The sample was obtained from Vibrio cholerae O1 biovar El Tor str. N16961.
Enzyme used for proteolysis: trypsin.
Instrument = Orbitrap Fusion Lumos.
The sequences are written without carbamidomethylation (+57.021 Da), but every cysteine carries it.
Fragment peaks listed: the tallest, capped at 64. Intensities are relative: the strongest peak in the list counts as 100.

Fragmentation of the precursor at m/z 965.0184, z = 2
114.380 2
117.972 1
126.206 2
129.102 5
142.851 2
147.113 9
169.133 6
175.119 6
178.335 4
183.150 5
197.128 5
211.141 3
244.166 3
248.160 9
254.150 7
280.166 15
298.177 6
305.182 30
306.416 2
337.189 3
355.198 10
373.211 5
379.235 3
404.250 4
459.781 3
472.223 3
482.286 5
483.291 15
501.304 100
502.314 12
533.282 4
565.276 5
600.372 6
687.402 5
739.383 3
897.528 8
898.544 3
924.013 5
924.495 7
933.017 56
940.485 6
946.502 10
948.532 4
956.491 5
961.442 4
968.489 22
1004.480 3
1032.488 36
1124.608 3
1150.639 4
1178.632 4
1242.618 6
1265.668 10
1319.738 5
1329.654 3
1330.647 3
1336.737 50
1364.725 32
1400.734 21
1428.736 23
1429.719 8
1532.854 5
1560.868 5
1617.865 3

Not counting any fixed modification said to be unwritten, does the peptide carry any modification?
Yes, it bears oxidation on M3.

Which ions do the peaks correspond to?
501.30,y5
933.02,p-64(2+)
1032.49,b10
1364.73,b14-64
305.18,y3
1428.74,b14
968.49,b10-64
1400.73,a14
483.29,y5-18
280.17,internal PIS-18
355.20,internal PVGT
248.16,y2
147.11,y1
897.53,y9
254.15,internal PVG
169.13,internal VP-28
1242.62,b12
298.18,internal PIS
600.37,y6
565.28,b11(2+)
129.10,y1-18
197.13,internal VP
956.49,p-17(2+)
687.40,y7
404.25,y4
1178.63,b12-64
961.44,b9
1617.87,b17-64
472.22,b9-18(2+)
739.38,b7-64
1330.65,b13 iso1
1329.65,b13

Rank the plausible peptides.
{"RGM[Oxidation]TVQNTGAPISVPVGTK": "90%", "RGMTVQNTGSPISVPVGTK": "5%"}
The evidence is split between these peptides.

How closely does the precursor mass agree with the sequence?
The expected m/z is 965.0147, making the error +3.8 ppm.

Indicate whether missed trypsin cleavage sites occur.
Cleavage was missed after R1, for a total of 1.

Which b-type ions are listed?
b9, b10, b11, b12, b13 and b14.